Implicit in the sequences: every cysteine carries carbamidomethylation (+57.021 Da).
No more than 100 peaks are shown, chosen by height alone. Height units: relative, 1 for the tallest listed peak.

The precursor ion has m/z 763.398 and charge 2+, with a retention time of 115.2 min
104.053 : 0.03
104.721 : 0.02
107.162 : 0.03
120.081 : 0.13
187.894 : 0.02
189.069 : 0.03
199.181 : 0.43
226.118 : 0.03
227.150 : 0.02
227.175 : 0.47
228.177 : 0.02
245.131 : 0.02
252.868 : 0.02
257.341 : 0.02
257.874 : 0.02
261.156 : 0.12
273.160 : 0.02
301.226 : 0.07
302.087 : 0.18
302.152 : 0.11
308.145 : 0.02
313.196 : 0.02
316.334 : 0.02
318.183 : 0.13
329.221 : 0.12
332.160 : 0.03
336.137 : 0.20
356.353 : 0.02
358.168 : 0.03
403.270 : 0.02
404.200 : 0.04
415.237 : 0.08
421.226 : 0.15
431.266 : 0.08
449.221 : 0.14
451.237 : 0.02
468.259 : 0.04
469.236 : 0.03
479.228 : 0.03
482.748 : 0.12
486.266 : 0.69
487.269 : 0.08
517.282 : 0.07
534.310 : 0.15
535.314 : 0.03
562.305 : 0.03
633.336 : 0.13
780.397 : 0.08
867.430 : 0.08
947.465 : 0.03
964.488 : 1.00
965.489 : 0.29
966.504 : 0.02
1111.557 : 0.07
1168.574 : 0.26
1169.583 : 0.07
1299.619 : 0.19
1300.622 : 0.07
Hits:
- LLMGFPSFFPQNK | very high, 99%
Chemical formula: C74H108N16O17S; Theoretical neutral mass: 1524.7799 Da; Share of listed intensity explained: 82%; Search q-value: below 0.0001; Protein's organism: Liquorilactobacillus hordei; Residues whose order the peaks leave open: P10-Q11, N12-K13
Interpreted peaks: {"261.156": "y2+", "486.266": "y4+", "633.336": "y5+", "780.397": "y6+", "867.430": "y7+", "964.488": "y8+", "482.748": "y8++", "1111.557": "y9+", "1168.574": "y10+", "1299.619": "y11+", "227.175": "b2+", "415.237": "b4+", "562.305": "b5+", "468.259": "y4-H2O+", "469.236": "y4-NH3+", "947.465": "y8-NH3+", "199.181": "a2+", "534.310": "a5+", "189.069": "MG internal", "226.118": "PQ internal", "245.131": "LM internal", "302.152": "LMG internal", "332.160": "FPS internal", "336.137": "MGF internal", "449.221": "LMGF internal", "479.228": "FPSF internal", "104.053": "imm. M", "120.081": "imm. F", "228.177": "b2+ 13C", "487.269": "y4+ 13C", "535.314": "a5+ 13C", "965.489": "y8+ 13C", "1169.583": "y10+ 13C", "1300.622": "y11+ 13C"}

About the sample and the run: Sample conditions: organism: Liquorilactobacillus hordei; strain: TMW 1.1822; material: whole culture cells; treatment: none (single culture); time: 10 hour; medium: water kefir medium. The peptides result from digestion with trypsin. MS2 spectra: HCD, acquired on Q Exactive HF.